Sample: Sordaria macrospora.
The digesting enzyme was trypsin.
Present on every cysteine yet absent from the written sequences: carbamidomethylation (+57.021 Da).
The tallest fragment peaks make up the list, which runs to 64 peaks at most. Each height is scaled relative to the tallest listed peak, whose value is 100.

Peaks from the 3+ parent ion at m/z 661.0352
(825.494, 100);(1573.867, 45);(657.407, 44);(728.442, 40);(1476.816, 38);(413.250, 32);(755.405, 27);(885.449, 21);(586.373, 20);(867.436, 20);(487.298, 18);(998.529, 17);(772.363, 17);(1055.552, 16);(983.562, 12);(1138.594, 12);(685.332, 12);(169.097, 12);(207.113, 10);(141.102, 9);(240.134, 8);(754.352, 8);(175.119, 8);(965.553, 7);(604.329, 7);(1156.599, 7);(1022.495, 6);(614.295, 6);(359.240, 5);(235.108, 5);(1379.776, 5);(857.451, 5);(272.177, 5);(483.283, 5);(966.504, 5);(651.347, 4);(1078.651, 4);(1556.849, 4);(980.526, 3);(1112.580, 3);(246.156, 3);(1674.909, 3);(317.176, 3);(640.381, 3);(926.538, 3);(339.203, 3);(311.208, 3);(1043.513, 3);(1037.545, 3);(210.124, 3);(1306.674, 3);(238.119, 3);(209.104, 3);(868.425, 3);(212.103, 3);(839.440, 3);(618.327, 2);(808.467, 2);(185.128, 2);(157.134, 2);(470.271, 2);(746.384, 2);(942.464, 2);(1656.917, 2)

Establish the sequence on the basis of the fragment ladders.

Given a precursor m/z of 661.0352 and a charge of 3+, the neutral mass equals 1980.084 Da.

The y series goes from the C-terminus, and its starting value is water plus a proton (19.018):
y1 175.119: +156.101 = R
y2 246.156: +71.037 = A
y3 359.240: +113.084 = L/I
y4 487.298: +128.058 = Q
y5 586.373: +99.075 = V
y6 657.407: +71.034 = A
y7 728.442: +71.035 = A
y8 825.494: +97.052 = P
y9 926.538: +101.044 = T
y10 983.562: +57.024 = G
The last y ion falls 997.53 short of MH+, which corresponds to a stretch of undetermined residues

Take a proton (1.007) as the start and read the b series from the N-terminus:
b2 235.108: +234.101 = a gap that could be A + Y, or F + S, or H + P
b? 614.295: +379.187 = a stretch of undetermined residues
b? 685.332: +71.037 = A
b? 772.363: +87.031 = S
b? 885.449: +113.086 = L/I
b? 998.529: +113.080 = L/I
b? 1055.552: +57.023 = G
b? 1156.599: +101.047 = T

Partial sequence: [234.101][379.187]ASLLGTPAAVQLAR. L = Leu or Ile.

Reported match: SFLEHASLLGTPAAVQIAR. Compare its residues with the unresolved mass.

SF weighs 234.100, for the gap of 234.101.
LEH weighs 379.186, for the gap of 379.187.
Calculated mass 1980.079 Da; observed 1980.084 Da.

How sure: 0.99
Fragment matches: 141.10 = internal-PA-CO; 157.13 = internal-IA-CO; 169.10 = internal-PA; 175.12 = y1; 185.13 = internal-IA; 207.11 = a2; 209.10 = internal-HA; 235.11 = b2; 240.13 = internal-PAA; 246.16 = y2; 339.20 = internal-PAAV; 359.24 = y3; 413.25 = y8(2+); 470.27 = y4-NH3; 483.28 = y10-H2O(2+); 487.30 = y4; 586.37 = y5; 614.30 = b5; 618.33 = b12-H2O(2+); 640.38 = y6-NH3; 657.41 = y6; 685.33 = b6; 728.44 = y7; 754.35 = b7-H2O; 772.36 = b7; 808.47 = y8-NH3; 825.49 = y8; 857.45 = a8; 867.44 = b8-H2O; 885.45 = b8; 926.54 = y9; 965.55 = y10-H2O; 980.53 = b9-H2O; 983.56 = y10; 998.53 = b9; 1037.55 = b10-H2O; 1055.55 = b10; 1138.59 = b11-H2O; 1156.60 = b11; 1306.67 = b13-H2O
Probable second peptide in the scan: LREAGLDPNTPPGLFQMRPLVYR/4 at m/z 660.86, with 755.41 = b7; 966.50 = b9; 1476.82 = y12; 1573.87 = y13; 1674.91 = y14